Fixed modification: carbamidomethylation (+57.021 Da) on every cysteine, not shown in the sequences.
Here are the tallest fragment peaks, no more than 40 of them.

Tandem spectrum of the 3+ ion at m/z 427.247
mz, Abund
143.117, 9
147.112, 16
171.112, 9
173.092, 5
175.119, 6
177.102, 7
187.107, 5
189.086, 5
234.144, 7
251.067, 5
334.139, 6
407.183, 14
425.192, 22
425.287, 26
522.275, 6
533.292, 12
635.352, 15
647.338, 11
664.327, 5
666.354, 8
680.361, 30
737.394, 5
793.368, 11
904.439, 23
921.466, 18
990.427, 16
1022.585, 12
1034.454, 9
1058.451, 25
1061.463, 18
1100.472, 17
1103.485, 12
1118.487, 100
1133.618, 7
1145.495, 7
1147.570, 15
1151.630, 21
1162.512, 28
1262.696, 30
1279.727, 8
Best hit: KESYK(me)VGDVLK 60%; else K(me)ESYKVGDVLK 15%; else KESYKVGD(me)VLK 10%; else another sequence or form 15%
These differ only in where the modification sits.
Source protein: Complement factor H-related protein 5 (CFHR5, Q9BXR6)
Location: 162-172
Organism: Homo sapiens
What each peak is under the best match: 147.112 (y1), 1022.585 (y9), 1151.630 (y10), 173.092 (b3++), 921.466 (b8), 1133.618 (b10), 904.439 (b8-NH3), 1279.727 (parent)

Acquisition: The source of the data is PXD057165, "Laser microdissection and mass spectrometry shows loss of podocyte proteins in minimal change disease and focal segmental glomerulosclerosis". The sample is from Homo sapiens. Recorded for this sample: material: kidney glomeruli (laser-microdissected, FFPE biopsy); clinical group: membranous nephropathy. Cleaved with trypsin. Mass spectrometer used: Q Exactive.